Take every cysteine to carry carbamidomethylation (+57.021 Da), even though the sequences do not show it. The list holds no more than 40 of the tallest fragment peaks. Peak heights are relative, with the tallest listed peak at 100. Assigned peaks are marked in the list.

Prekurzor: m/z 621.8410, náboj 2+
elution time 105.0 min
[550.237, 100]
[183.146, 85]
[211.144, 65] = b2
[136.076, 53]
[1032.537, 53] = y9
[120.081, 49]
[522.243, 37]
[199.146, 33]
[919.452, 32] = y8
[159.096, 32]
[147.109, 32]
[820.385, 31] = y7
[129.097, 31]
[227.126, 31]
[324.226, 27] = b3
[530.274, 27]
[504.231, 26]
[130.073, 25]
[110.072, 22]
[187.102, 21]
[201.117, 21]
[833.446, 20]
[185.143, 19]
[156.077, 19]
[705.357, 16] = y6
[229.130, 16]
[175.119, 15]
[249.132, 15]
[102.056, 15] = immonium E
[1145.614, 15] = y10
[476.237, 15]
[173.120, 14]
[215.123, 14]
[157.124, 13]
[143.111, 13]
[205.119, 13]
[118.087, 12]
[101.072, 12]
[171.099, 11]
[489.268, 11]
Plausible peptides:
- PLLVDSEGWVK, 99%
Chemical formula: C58H91N13O17 | Precursor mass error: +1.5 ppm | Intensity explained: 23% | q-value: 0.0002 | Source protein: Polymeric immunoglobulin receptor (PIGR, P01833) | Protein positions: 396-406 | Taxon: Homo sapiens | Specificity: one end was not made by the enzyme | Residues the ladder does not order: S6-K11

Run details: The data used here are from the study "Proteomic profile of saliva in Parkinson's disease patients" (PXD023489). Sample origin: Homo sapiens. Sample details: material: saliva. Digested with trypsin. Instrument | Q Exactive.